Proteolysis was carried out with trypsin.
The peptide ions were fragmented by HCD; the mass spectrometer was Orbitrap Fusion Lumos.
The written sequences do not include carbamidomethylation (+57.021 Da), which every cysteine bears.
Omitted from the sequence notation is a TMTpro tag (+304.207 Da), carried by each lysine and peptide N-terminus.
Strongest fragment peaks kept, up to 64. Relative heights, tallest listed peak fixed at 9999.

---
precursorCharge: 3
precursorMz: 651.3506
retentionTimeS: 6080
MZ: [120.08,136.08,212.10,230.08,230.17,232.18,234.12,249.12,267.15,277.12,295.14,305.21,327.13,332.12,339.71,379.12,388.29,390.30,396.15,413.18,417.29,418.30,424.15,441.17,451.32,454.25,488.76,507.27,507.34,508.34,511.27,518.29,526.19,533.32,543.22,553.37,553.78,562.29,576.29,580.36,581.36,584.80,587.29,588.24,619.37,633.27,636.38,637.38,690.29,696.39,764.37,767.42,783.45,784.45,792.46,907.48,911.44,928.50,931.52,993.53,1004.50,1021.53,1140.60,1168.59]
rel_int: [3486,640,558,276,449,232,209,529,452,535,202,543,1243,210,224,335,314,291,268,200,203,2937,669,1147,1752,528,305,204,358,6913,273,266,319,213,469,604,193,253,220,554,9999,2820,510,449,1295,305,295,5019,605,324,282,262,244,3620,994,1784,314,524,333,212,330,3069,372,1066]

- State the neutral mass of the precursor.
  Neutral mass = 3 × (m/z − 1.00728) = 1951.030 Da.

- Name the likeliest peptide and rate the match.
  LYPNDNFFEGK [very strong, 99%]

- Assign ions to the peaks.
  581.36 → b_2
508.34 → y_2
637.38 → y_3
784.45 → y_4
120.08 → immonium F
1021.53 → b_6
418.30 → b_1
907.48 → b_5
451.32 → y_1
619.37 → y_3-H2O
327.13 → internal PND
441.17 → internal PNDN
1168.59 → b_7
792.46 → b_4
136.08 → immonium Y
553.37 → a_2
212.10 → internal PN
305.21 → tag ion
277.12 → internal FE
249.12 → internal FE-CO
267.15 → internal FF-CO
588.24 → internal PNDNF
1140.60 → a_7
931.52 → y_5
1004.50 → b_6-NH3
390.30 → a_1
230.08 → internal ND
767.42 → y_4-NH3
993.53 → a_6
295.14 → internal FF

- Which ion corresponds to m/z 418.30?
  m/z 418.30 = b_1; the first residue (L), charge 1+.